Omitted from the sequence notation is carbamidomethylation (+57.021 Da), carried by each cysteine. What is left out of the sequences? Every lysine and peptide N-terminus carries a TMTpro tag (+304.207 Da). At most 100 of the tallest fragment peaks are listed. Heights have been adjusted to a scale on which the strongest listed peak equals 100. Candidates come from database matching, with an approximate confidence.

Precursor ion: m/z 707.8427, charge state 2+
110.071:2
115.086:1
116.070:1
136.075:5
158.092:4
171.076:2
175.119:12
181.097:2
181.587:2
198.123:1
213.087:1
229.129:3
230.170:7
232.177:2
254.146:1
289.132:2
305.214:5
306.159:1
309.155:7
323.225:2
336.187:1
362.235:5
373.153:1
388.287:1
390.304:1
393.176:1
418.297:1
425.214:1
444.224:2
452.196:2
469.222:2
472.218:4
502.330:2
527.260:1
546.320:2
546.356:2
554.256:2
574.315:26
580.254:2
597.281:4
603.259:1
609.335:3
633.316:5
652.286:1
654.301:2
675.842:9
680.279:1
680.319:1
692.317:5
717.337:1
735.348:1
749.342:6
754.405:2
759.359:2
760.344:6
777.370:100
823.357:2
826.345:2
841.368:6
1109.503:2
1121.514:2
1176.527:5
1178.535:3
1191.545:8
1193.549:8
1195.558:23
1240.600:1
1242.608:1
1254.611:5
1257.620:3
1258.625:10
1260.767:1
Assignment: GPDPM(ox)QYMR (very strong, 99%)
Modifications: oxidation on M5 | Molecular formula: C54[13C]7H96N14[15N]2O18S2 | Monoisotopic mass: 1413.6705 Da | Error: +0.2 ppm | Intensity explained: 53% | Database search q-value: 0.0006 | Protein: Collagen alpha-1(II) chain (Col2a1, P28481) | Position in protein: 1232-1240 | Order not shown by the fragments: P2-D3, P4-M5
Fragment annotation: 175.12 (y1 +R); 306.16 (y2 +M); 469.22 (y3 +Y); 597.28 (y4 +Q); 841.37 (y6 +PM(ox)); 362.24 (b1 +G); 574.32 (b3 +PD); 158.09 (y1-NH3); 289.13 (y2-NH3); 452.20 (y3-NH3); 580.25 (y4-NH3); 680.32 (y5-CH4SO); 777.37 (y6-CH4SO); 754.41 (b5-CH4SO); 546.32 (a3); 675.84 (parent-CH4SO++); 373.15 (int(PM(ox)Q)); 136.08 (Y immonium); 305.21 (whole tag)

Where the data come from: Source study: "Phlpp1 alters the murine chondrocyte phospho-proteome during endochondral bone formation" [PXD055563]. The sample under study is from Mus musculus. Conditions of this sample: material: chondrocytes; extract: total protein (unenriched); fraction: 09. Enzymatic digestion was performed using trypsin. Acquired on Orbitrap Fusion Lumos.